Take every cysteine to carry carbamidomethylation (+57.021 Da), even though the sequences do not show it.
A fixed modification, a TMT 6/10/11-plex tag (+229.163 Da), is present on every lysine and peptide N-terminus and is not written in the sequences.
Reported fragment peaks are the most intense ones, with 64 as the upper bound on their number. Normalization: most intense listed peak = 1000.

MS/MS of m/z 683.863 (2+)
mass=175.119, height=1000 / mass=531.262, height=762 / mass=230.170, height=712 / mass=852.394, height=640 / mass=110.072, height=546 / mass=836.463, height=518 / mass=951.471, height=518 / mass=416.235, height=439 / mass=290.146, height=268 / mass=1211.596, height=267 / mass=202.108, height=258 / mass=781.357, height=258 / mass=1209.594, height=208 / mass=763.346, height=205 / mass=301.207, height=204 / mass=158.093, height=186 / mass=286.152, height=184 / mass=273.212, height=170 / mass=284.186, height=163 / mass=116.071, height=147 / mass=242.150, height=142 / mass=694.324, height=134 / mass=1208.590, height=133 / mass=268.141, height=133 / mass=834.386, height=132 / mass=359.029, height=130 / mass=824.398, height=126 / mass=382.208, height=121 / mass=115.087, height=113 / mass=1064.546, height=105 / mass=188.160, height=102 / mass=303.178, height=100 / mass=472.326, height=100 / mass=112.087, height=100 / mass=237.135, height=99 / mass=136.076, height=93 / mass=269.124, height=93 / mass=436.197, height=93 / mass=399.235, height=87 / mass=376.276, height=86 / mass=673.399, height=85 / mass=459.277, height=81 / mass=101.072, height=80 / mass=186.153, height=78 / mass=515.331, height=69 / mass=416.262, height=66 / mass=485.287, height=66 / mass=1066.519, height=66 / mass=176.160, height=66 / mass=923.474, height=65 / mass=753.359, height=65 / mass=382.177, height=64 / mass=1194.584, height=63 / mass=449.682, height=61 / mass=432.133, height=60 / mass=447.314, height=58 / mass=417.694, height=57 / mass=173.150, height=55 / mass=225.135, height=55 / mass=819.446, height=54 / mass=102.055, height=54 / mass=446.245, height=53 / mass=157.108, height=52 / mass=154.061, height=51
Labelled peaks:
175.119: y1 +R
303.178: y2 +Q
416.262: y3 +L
515.331: y4 +V
673.399: y6 +SA
836.463: y7 +Y
1066.519: y9 +DD
301.207: b1 +A
416.235: b2 +D
531.262: b3 +D
694.324: b4 +Y
781.357: b5 +S
852.394: b6 +A
951.471: b7 +V
1064.546: b8 +L
157.108: y1-H2O
158.093: y1-NH3
286.152: y2-NH3
399.235: y3-NH3
763.346: b5-H2O
834.386: b6-H2O
273.212: a1
753.359: a5
824.398: a6
923.474: a7
242.150: internal LQ
101.072: imm. Q
112.087: imm. R-NH3
136.076: imm. Y
230.170: cleaved tag
Proposed peptide: ADDYSAVLQR (confidence 0.99)
Mods: only the fixed ones
Formula: C56[13C]4H96N15[15N]O20
Calculated mass: 1365.7091 Da
Backbone bonds with an ion: 9 of 9
From protein: Sarcalumenin (Srl, Q7TQ48)
Protein's organism: Mus musculus
Precursor neutral mass: 1365.711 Da

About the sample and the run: The sample analysed here came from Mus musculus. Sample details: strain: C57BL/6 background; material: tibialis anterior muscle; health: mixed: healthy and Duchenne muscular dystrophy models; time: 80 weeks of age; multiplexed genotypes: wild type, mdx, mdx52 (3 mice each); fraction: IEF fraction 19. Digestion was done with trypsin. Instrument: Q Exactive (fragmentation by HCD).